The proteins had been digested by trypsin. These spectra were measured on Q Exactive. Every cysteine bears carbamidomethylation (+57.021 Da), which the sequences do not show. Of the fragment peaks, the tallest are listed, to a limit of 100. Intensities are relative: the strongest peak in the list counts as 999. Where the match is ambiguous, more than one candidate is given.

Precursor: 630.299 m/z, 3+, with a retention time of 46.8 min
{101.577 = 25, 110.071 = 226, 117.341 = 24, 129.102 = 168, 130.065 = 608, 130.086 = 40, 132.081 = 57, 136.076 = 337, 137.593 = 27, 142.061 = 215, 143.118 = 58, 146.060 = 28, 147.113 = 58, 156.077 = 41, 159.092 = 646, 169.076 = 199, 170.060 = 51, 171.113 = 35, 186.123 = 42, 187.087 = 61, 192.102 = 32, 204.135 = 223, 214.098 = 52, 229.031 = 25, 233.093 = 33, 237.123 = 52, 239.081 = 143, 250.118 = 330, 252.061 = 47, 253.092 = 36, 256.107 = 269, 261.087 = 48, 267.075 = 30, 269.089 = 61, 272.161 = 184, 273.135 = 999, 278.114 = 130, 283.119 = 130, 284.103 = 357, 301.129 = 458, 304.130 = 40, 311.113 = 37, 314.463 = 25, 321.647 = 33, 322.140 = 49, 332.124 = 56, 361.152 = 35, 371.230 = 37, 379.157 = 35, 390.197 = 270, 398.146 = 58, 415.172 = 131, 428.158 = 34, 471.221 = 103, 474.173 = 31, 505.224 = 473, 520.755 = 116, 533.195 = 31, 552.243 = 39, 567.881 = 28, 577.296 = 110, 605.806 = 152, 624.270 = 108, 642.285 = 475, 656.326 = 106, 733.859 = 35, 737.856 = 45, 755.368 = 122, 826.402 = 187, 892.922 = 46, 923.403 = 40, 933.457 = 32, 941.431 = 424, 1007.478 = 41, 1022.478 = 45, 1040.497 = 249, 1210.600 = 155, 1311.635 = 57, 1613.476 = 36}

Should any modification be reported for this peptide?
Yes, it carries deamidation on N13.

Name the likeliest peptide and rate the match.
NWNYTGLVDAIHN(deam)GEGK
Certainty: 98%

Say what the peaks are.
m/z 110.071: imm(H)
m/z 129.102: y1-18
m/z 130.086: y1-17
m/z 136.076: imm(Y)
m/z 143.118: GL-28 internal
m/z 147.113: y1
m/z 159.092: imm(W)
m/z 171.113: GL internal
m/z 186.123: y2-18
m/z 187.087: y4-17^2
m/z 204.135: y2
m/z 250.118: NY-28 internal
m/z 253.092: HN(deam) internal
m/z 272.161: TGL internal
m/z 273.135: a2
m/z 278.114: NY internal
m/z 283.119: b2-18
m/z 284.103: b2-17
m/z 301.129: b2
m/z 304.130: YTG-18 internal
m/z 321.647: y6^2
m/z 322.140: YTG internal
m/z 371.230: TGLV internal
m/z 390.197: y4
m/z 398.146: b3-17
m/z 415.172: b3
m/z 471.221: y9^2
m/z 505.224: y5
m/z 520.755: y10^2
m/z 577.296: y11^2
m/z 605.806: y12^2
m/z 624.270: y6-18
m/z 642.285: y6
m/z 656.326: y13^2
m/z 737.856: y14^2
m/z 755.368: y7
m/z 826.402: y8
m/z 941.431: y9
m/z 1022.478: y10-18
m/z 1040.497: y10
m/z 1210.600: y12
m/z 1311.635: y13

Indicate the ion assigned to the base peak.
The peak at m/z 273.135 comes from a2, that is, the first 2 residues (NW), charge 1+, minus CO.

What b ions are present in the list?
b2 and b3.